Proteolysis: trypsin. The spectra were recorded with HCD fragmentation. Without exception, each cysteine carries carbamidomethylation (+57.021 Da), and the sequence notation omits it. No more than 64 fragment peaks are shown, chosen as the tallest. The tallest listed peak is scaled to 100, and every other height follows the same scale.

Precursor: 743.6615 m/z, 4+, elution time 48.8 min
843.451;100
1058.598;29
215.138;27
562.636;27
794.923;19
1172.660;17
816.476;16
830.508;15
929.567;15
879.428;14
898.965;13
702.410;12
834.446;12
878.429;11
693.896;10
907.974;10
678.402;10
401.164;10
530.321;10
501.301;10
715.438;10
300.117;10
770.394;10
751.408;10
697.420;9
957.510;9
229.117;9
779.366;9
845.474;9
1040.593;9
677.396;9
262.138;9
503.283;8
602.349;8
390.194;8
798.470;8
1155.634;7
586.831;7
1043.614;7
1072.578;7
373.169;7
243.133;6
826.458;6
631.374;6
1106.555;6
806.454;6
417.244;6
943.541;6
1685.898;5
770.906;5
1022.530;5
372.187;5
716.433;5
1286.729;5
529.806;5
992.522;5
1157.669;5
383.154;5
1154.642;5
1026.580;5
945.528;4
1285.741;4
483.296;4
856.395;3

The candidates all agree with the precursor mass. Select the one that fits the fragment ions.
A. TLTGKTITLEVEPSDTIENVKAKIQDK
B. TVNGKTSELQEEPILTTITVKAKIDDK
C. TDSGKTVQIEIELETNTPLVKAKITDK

Candidate A.

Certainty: 0.99
Labelled peaks:
* 215.138 = b2
* 229.117 = internal EV
* 243.133 = internal LE
* 262.138 = y2
* 300.117 = internal PSD
* 372.187 = y3-H2O
* 373.169 = y3-NH3
* 390.194 = y3
* 401.164 = internal PSDT
* 483.296 = b5-H2O
* 501.301 = b5
* 503.283 = y4
* 529.806 = b10++
* 562.636 = y15+++
* 586.831 = y10++
* 602.349 = b6
* 631.374 = y5
* 693.896 = y12++
* 697.420 = b7-H2O
* 702.410 = y6
* 715.438 = b7
* 751.408 = y13++
* 794.923 = y14++
* 798.470 = b8-H2O
* 816.476 = b8
* 830.508 = y7
* 834.446 = y15-H2O++
* 843.451 = y15++
* 898.965 = y16-H2O++
* 907.974 = y16++
* 929.567 = b9
* 957.510 = y17++
* 1026.580 = y9-NH3
* 1040.593 = b10-H2O
* 1043.614 = y9
* 1058.598 = b10
* 1154.642 = y10-H2O
* 1155.634 = y10-NH3
* 1157.669 = b11
* 1172.660 = y10
* 1285.741 = y11
* 1685.898 = y15